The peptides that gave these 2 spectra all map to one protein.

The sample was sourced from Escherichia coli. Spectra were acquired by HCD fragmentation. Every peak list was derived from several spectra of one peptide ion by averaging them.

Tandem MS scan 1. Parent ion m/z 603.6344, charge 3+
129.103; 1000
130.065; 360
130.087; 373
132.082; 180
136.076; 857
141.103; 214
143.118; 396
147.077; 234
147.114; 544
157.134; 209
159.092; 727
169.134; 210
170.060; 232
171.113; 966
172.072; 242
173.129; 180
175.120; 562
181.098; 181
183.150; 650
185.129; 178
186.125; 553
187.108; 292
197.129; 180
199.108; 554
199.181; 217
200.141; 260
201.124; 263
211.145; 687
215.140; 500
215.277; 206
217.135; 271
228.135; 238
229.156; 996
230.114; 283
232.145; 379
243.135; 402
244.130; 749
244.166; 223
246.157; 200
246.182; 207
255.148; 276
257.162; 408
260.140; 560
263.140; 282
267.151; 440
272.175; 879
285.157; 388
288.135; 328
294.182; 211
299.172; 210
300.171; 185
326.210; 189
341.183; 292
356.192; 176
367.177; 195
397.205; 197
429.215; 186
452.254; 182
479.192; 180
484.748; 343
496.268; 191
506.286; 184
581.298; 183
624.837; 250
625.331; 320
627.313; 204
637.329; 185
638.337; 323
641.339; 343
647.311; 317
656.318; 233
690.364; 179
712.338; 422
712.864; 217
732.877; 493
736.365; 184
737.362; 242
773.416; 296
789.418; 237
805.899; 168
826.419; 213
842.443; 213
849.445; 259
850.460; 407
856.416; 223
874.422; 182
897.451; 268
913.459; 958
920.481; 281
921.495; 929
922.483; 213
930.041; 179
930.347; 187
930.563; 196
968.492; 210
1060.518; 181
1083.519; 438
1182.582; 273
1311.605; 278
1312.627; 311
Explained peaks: {"y1 +K": 147.114, "y2 +F": 294.182, "y4 +GT": 452.254, "y5 +E": 581.298, "y6 +M": 712.338, "y8 +GK": 897.451, "y9 +A": 968.492, "y9++": 484.748, "y10 +D": 1083.519, "y11 +V": 1182.582, "y12++ +E": 656.318, "y13++ +L": 712.864, "y14++ +W": 805.899, "y15++ +T": 856.416, "b2 +PT": 199.108, "b5 +WLE": 627.313, "y1-H2O": 129.103, "y1-NH3": 130.087, "y12-H2O++": 647.311, "b2-H2O": 181.098, "b3-H2O": 367.177, "a2": 171.113, "int AGK": 257.162, "int WLE": 429.215, "Imm-W": 159.092}
Proposed peptide: PTWLEVDAGKMEGTFK [0.99]

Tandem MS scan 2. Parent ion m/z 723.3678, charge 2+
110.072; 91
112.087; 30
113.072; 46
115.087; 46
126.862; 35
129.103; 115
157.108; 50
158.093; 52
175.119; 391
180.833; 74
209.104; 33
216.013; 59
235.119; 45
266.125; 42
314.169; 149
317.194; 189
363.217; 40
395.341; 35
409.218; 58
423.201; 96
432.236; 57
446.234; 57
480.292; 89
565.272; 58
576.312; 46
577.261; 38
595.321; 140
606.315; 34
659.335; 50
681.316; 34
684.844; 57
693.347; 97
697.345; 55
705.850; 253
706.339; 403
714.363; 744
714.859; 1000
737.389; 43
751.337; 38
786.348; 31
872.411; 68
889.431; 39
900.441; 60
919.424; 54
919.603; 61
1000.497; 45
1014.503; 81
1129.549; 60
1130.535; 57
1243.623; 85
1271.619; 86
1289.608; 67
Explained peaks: {"y1 +R": 175.119, "y3 +AA": 317.194, "y4 +E": 446.234, "y6 +YK": 737.389, "y7 +Y": 900.441, "y8 +N": 1014.503, "y10++ +FR": 659.335, "b3 +QFR": 432.236, "b6 +NYY": 872.411, "b7 +K": 1000.497, "b8 +E": 1129.549, "b8++": 565.272, "b10 +AA": 1271.619, "y1-H2O": 157.108, "y1-NH3": 158.093, "a10": 1243.623, "prec-H2O++": 714.363, "prec-NH3++": 714.859, "Imm-R-NH3": 112.087, "b8 isotope": 1130.535}
Proposed peptide: QFRNYYKEAAR [0.99]

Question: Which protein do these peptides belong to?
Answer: Small ribosomal subunit protein uS4 (rpsD, P0A7V8).

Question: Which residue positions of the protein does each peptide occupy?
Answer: QFRNYYKEAAR (71-81), PTWLEVDAGKMEGTFK (168-183).

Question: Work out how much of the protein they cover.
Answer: 27 of the 206 residues, or 13%.